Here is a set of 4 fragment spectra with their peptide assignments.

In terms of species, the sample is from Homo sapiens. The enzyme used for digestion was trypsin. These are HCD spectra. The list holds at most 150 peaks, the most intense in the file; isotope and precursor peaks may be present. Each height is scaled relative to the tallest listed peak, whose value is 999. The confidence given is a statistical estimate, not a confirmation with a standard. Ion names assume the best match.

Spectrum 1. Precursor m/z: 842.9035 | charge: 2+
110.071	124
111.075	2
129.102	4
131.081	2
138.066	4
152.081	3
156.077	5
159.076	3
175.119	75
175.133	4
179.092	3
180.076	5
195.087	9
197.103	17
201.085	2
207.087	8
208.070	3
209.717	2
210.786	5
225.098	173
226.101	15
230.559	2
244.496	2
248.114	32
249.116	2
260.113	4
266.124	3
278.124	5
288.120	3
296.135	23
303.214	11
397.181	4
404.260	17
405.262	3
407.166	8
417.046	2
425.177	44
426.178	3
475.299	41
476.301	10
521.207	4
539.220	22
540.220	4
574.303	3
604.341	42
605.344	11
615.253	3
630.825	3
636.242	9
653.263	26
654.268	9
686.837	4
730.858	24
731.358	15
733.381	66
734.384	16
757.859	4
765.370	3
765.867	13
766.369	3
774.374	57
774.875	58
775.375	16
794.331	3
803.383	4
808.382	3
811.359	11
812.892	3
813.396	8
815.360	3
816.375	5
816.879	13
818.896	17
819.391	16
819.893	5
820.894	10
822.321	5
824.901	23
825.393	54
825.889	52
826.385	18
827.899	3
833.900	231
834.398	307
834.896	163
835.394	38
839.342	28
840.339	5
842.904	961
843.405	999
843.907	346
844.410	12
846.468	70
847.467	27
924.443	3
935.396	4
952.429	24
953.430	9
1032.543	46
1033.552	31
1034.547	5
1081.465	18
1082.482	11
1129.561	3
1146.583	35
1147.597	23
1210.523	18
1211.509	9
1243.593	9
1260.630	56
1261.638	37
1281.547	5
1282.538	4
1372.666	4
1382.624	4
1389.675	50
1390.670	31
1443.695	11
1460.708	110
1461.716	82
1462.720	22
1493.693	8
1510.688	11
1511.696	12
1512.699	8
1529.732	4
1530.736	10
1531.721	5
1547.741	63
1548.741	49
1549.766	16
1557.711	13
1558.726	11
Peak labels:
175.119	y1
303.214	y2
404.260	y3
475.299	y4
604.341	y5
733.381	y6
846.468	y7
1032.543	y8
1146.583	y9
1260.630	y10
630.825	y10(2+)
1389.675	y11
1460.708	y12
730.858	y12(2+)
1547.741	y13
774.374	y13(2+)
225.098	b2
296.135	b3
425.177	b4
539.220	b5
653.263	b6
839.342	b7
952.429	b8
1081.465	b9
1281.547	b11
1510.688	b13
1129.561	y9-NH3
1243.593	y10-NH3
1443.695	y12-NH3
1529.732	y13-H2O
765.370	y13-H2O(2+)
765.867	y13-NH3(2+)
207.087	b2-H2O
278.124	b3-H2O
407.166	b4-H2O
521.207	b5-H2O
636.242	b6-NH3
822.321	b7-NH3
935.396	b8-NH3
197.103	a2
397.181	a4
833.900	parent-H2O(2+)
834.398	parent-NH3(2+)
842.904	parent(2+)
131.081	int(SA-CO)
159.076	int(SA)
201.085	int(AE)
288.120	int(SAE)
110.071	imm(H)
111.075	imm(H) M+1
226.101	b2 M+1
405.262	y3 M+1
426.178	b4 M+1
476.301	y4 M+1
540.220	b5 M+1
605.344	y5 M+1
654.268	b6 M+1
731.358	y12(2+) M+1
734.384	y6 M+1
766.369	y13-NH3(2+) M+1
774.875	y13(2+) M+1
775.375	y13(2+) M+2
834.896	parent-NH3(2+) M+1
835.394	parent-NH3(2+) M+2
840.339	b7 M+1
843.405	parent(2+) M+1
843.907	parent(2+) M+2
844.410	parent(2+) M+3
847.467	y7 M+1
953.430	b8 M+1
1033.552	y8 M+1
1034.547	y8 M+2
1261.638	y10 M+1
1390.670	y11 M+1
1461.716	y12 M+1
1462.720	y12 M+2
1511.696	b13 M+1
1512.699	b13 M+2
1548.741	y13 M+1
Best match: HSAENNWIEEATKR (0.99)
Calculated monoisotopic mass: 1683.7965 Da
Explained intensity: 91%
Backbone bonds with an ion: 13 of 13
Protein's organism: Homo sapiens
Residues whose order the peaks leave open: none

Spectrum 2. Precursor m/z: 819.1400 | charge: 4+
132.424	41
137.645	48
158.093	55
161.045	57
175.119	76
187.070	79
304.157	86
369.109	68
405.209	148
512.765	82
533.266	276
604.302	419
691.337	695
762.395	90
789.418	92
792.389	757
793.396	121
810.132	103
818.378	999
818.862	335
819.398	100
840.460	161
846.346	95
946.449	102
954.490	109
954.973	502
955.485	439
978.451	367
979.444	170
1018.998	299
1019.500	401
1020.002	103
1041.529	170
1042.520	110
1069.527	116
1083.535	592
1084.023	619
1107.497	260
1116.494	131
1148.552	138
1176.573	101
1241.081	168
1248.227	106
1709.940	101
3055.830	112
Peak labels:
175.119	y1
304.157	y2
405.209	y3
533.266	y4
604.302	y5
691.337	y6
792.389	y7
978.451	y9
1107.497	y10
1116.494	y20(2+)
840.460	b8
954.490	b9
1041.529	b10
954.973	b18(2+)
1018.998	b19(2+)
1083.535	b20(2+)
1176.573	b22(2+)
1241.081	b23(2+)
158.093	y1-NH3
512.765	b10-NH3(2+)
946.449	b18-NH3(2+)
187.070	int(EG)
793.396	y7 M+1
955.485	b9 M+1
1019.500	b19(2+) M+1
1020.002	b19(2+) M+2
Best match: SDSIRPALNSPVERPSSDQEEGETSAQTER selected as M+1 (0.90)
Calculated monoisotopic mass: 3271.5189 Da
Explained intensity: 66%
Backbone bonds with an ion: 15 of 29
Protein's organism: Homo sapiens
Residues whose order the peaks leave open: S1-L8, P11-D18

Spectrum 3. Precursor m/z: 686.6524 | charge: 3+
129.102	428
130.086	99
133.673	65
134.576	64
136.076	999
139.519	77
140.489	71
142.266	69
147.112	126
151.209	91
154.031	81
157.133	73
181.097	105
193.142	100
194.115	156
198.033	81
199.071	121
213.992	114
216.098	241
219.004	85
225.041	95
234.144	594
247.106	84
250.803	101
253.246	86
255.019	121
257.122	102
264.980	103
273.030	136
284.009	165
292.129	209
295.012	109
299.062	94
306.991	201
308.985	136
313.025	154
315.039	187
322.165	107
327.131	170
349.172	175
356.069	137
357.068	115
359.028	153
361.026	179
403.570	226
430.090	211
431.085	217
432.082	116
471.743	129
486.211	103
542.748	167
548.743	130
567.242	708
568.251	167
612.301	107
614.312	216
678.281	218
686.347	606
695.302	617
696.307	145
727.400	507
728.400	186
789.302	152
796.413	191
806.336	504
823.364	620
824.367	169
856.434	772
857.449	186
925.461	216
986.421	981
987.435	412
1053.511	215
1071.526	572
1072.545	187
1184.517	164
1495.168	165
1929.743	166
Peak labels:
147.112	y1
234.144	y2
349.172	y3
567.242	y5
695.302	y6
823.364	y7
986.421	y8
614.312	b5
727.400	b6
856.434	b7
1071.526	b9
129.102	y1-H2O
130.086	y1-NH3
678.281	y6-NH3
806.336	y7-NH3
548.743	y9-H2O(2+)
925.461	b8-H2O
1053.511	b9-H2O
216.098	int(SQ)
257.122	int(QQ)
292.129	int(QY)
136.076	imm(Y)
696.307	y6 M+1
728.400	b6 M+1
824.367	y7 M+1
Best match: KINEELESQYQQSMDSK selected as M+1 (0.90)
Calculated monoisotopic mass: 2055.9419 Da
Explained intensity: 56%
Backbone bonds with an ion: 10 of 16
Protein's organism: Homo sapiens
Residues whose order the peaks leave open: K1-E5, S8-Q9, S13-M14

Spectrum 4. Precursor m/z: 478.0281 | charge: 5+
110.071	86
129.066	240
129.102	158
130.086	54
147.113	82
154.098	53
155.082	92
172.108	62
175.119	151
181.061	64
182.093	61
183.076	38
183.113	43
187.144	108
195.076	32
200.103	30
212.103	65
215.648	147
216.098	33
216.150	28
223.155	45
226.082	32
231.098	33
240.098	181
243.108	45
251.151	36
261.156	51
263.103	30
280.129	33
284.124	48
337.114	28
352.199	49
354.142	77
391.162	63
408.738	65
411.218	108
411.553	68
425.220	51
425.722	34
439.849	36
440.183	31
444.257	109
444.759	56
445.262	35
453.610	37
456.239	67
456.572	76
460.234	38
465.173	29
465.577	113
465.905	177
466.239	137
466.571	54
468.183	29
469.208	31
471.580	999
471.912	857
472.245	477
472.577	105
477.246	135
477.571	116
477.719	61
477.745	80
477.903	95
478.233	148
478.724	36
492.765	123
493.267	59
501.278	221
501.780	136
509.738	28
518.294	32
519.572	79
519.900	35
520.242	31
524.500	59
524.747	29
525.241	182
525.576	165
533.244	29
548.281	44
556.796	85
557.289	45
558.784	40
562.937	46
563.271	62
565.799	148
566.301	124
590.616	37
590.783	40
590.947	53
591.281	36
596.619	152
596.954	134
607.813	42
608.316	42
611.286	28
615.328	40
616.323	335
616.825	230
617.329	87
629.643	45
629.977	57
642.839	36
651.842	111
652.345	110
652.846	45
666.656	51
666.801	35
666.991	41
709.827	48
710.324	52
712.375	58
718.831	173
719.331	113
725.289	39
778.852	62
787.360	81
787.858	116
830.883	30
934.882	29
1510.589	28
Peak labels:
147.113	y1
261.156	y2
518.294	y4
712.375	y6
425.220	y7(2+)
611.286	y10(2+)
718.831	y12(2+)
787.360	y13(2+)
525.241	y13(3+)
562.937	y14(3+)
596.619	y15(3+)
629.643	y16(3+)
129.102	y1-H2O
130.086	y1-NH3
666.801	y11-NH3(2+)
709.827	y12-H2O(2+)
710.324	y12-NH3(2+)
778.852	y13-NH3(2+)
240.098	b2-H2O
354.142	b3-H2O
352.199	int(TIH)
466.239	int(IHSQ)
468.183	int(HSQD)
110.071	imm(H)
425.722	y7(2+) M+1
525.576	y13(3+) M+1
563.271	y14(3+) M+1
596.954	y15(3+) M+1
629.977	y16(3+) M+1
719.331	y12(2+) M+1
787.858	y13(2+) M+1
Best match: [+42.0106]-SQNQVTIHSQDQEHGHKENK (0.99)
Calculated monoisotopic mass: 2385.1058 Da
Explained intensity: 23%
Backbone bonds with an ion: 11 of 19
Protein's organism: Homo sapiens
Residues whose order the peaks leave open: S1-Q4, S9-Q10, D11-E13, G15-H16, K17-E18